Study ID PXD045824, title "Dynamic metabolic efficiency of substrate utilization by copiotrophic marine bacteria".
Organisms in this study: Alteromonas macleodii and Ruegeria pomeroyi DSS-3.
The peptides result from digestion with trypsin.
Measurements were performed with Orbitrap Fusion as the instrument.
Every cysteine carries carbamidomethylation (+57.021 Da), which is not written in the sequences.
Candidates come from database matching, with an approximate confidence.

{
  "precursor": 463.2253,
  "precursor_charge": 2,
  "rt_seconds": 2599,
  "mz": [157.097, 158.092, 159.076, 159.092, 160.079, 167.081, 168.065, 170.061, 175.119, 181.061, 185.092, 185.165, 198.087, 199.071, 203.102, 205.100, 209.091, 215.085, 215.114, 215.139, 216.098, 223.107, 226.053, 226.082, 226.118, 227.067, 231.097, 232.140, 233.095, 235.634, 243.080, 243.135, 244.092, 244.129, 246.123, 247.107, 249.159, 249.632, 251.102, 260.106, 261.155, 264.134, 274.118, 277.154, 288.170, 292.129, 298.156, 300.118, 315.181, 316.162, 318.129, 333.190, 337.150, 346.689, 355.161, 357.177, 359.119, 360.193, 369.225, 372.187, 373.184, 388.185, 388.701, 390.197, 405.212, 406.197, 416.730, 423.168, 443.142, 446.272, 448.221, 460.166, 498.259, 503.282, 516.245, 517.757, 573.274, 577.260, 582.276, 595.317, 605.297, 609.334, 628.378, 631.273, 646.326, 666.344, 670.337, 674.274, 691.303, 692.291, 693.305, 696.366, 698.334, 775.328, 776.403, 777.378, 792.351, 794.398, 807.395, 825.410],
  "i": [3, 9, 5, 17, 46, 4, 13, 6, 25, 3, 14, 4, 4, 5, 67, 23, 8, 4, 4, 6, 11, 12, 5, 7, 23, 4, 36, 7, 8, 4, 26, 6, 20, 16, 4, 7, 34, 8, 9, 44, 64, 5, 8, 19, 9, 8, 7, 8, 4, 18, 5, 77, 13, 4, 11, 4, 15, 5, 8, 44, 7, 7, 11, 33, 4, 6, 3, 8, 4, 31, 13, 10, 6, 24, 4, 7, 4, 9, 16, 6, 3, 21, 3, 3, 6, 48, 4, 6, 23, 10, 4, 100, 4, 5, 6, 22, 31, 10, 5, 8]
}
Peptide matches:
1. MQYIENK | firm, 99%
Molecular formula: C40H64N10O13S
Calculated mass: 924.4375 Da
Precursor mass error: -1.6 ppm
Cleavages seen: 5 of 6
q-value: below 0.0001
Protein match: MaoC family protein/phosphate acetyl/butaryl transferase (SPO0115, Q5LWR7)
Location: 1-7
Species: Ruegeria pomeroyi
Explained peaks:
- b2-NH3, 243.080
- y2-NH3, 244.129
- b2, 260.106
- y2, 261.155
- int(IEN), 357.177
- y3-H2O, 372.187
- int(YIE-H2O), 388.185
- y6-H2O^2, 388.701
- y3, 390.197
- int(QYI), 405.212
- int(YIE), 406.197
- b3, 423.168
- y4, 503.282
- y5, 666.344
- y6-NH3, 777.378
- y6, 794.398
Probably co-isolated: MTNEDWK (2+), giving b2 233.095, y2 333.190, y3 448.221, y4 577.260, y5 691.303, y6 792.351